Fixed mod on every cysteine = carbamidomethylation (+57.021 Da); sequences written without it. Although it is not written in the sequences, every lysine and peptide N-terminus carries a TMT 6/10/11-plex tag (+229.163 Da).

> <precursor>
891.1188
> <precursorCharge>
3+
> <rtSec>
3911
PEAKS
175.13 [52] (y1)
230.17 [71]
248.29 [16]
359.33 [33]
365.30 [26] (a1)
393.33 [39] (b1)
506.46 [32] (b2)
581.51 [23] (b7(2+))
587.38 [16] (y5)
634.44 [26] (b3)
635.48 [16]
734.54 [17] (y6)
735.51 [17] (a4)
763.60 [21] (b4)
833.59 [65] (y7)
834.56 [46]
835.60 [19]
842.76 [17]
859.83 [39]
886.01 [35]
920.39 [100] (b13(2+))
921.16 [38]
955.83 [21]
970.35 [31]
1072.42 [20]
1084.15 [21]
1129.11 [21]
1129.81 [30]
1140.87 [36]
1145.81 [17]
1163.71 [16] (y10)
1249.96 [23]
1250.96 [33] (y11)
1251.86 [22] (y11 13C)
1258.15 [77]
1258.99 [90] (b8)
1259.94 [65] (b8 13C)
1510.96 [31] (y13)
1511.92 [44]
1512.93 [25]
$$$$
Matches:
- YLQEQNRPYSSQDVFGNLQR, firm, 99%
Elemental formula: C114[13C]4H180N33[15N]O37; Mass error: -0.3 ppm; Bonds covered: 12 of 19; From protein: Homologous-pairing protein 2 homolog (PSMC3IP, Q9P2W1); Protein positions: 19-38; Species: Homo sapiens; Order taken from the database: Q5-R7, S11-D13, G16-Q19

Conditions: Organism: Homo sapiens. The protein sample was treated with trypsin for digestion. Setup: Orbitrap Fusion, HCD. Expect fragment mass errors of up to 0.5 m/z.